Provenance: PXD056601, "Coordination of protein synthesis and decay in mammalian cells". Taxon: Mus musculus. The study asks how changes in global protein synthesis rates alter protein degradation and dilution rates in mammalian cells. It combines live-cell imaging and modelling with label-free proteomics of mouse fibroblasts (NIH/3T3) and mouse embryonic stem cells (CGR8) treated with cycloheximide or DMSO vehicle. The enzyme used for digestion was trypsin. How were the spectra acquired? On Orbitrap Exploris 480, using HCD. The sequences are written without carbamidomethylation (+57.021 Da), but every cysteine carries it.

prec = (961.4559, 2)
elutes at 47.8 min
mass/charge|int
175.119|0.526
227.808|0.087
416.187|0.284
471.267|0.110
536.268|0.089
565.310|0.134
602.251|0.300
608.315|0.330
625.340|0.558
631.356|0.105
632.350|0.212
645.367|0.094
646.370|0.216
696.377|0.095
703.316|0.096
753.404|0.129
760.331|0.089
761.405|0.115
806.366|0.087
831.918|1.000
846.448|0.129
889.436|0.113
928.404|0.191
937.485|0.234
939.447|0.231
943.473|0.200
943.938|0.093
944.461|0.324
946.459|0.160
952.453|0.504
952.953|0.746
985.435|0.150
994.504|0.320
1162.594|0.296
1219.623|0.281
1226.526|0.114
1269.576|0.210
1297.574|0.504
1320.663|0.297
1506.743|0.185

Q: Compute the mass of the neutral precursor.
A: It is 1920.897 Da, since (m/z − 1.00728) × 2 gives that value.

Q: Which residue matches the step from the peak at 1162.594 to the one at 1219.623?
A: The gap equals 57.029 and corresponds to glycine (G), which has a residue mass of 57.021.

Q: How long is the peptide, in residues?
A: The peptide has 22 residues.

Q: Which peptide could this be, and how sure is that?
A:
1. SGDRGETGPAGPSGAPGPAGAR [99%]

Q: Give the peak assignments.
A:
mz,ion
175.12,y1
471.27,y5
625.34,y7
696.38,y8
753.40,y9
937.49,y11
994.50,y12
1162.59,y14
1219.62,y15
1320.66,y16
831.92,y19²⁺
889.44,y20²⁺
416.19,b4
602.25,b6
928.40,b10
985.44,b11
1226.53,b14
1297.57,b15
608.32,y7-NH3
1269.58,a15
952.45,parent-H2O²⁺
952.95,parent-NH3²⁺

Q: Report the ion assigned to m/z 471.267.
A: The peak at m/z 471.267 is y5: the last 5 residues (PAGAR), charge 1+.

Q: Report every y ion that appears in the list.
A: y1, y5, y7, y8, y9, y11, y12, y14, y15, y16, y19 and y20.

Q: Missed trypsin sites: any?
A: 1 missed: after R4.